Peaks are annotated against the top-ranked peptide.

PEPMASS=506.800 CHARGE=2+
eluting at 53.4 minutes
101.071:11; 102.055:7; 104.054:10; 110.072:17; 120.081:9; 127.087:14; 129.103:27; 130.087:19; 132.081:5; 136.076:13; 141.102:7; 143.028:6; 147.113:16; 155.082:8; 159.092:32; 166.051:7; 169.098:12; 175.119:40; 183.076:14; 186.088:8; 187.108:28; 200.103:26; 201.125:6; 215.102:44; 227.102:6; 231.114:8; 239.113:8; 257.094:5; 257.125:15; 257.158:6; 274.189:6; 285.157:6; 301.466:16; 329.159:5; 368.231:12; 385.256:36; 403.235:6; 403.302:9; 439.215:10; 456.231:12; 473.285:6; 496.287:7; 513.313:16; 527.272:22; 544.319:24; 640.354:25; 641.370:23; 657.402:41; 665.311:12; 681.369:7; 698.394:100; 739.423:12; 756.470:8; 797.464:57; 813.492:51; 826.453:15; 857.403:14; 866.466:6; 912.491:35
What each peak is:
imm(Q) 101.071
y_1 175.119
b_2-NH3 183.076
b_2 200.103
b_3-H2O 239.113
b_3 257.125
y_2-NH3 257.158
y_2 274.189
int QGV 285.157
y_4 473.285
y_5 544.319
y_6 657.402
b_8 739.423
y_7 756.470
y_8 813.492
Best candidate: AQGVLAAQVR
Assignment confidence: 99%
PTMs: none
Matched intensity: 27%
Bonds covered: 7 of 9
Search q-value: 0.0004
Observed mass: 1011.585 Da
Order not fixed by the main ion series: A1-Q2, A7-Q8

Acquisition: The material is from Sus scrofa domesticus. The peptides result from digestion with trypsin. The instrument in this experiment was Q Exactive HF; ions were fragmented by HCD.